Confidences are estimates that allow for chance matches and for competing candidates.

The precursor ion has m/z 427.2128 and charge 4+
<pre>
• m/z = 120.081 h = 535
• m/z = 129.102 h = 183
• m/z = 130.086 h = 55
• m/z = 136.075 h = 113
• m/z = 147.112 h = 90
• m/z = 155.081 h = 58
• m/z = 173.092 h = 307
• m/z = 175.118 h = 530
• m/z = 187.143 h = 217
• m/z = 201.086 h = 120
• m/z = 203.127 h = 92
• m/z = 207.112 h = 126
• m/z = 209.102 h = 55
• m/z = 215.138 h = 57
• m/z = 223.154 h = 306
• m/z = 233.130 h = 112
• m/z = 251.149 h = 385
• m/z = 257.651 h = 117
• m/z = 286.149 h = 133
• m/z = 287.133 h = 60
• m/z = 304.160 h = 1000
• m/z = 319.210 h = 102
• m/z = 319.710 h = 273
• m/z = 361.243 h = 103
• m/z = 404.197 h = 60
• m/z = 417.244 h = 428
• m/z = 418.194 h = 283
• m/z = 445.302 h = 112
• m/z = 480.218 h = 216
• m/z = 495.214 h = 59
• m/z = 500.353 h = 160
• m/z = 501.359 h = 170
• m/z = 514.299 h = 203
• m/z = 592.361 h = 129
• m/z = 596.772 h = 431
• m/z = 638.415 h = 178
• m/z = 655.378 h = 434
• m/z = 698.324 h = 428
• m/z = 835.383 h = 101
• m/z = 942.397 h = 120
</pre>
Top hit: HLNDFAHIEDPLER
Confidence: 99%
Modifications: none; Molecular formula: C75H112N22O24; Calculated mass: 1704.8220 Da; Mass error: +0.1 ppm; Intensity explained: 61%; Protein's organism: Saccharomyces cerevisiae; Precursor neutral mass: 1704.822 Da; Specificity: one end was not made by the enzyme; Order taken from the database: H1-L2, N3-D4, F5-A6, I8-D10
Annotated peaks: 120.081 (imm(F)), 175.118 (y(1)), 209.102 (int. AH), 223.154 (a(2)), 251.149 (b(2)), 257.651 (y(4)²⁺), 286.149 (y(2)-H2O), 287.133 (y(2)-NH3), 304.160 (y(2)), 417.244 (y(3)), 418.194 (b(7)²⁺), 480.218 (b(4)), 495.214 (int. HIED), 514.299 (y(4)), 596.772 (b(10)²⁺), 698.324 (b(6)), 835.383 (b(7))

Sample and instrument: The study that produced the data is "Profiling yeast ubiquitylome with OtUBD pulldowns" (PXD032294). Sample source (organism): Saccharomyces cerevisiae. Sample details: material: whole cell lysate, affinity pulldown eluate; medium: YPD; time: mid-exponential phase. Protein digestion was performed with trypsin. MS/MS acquired on Q Exactive.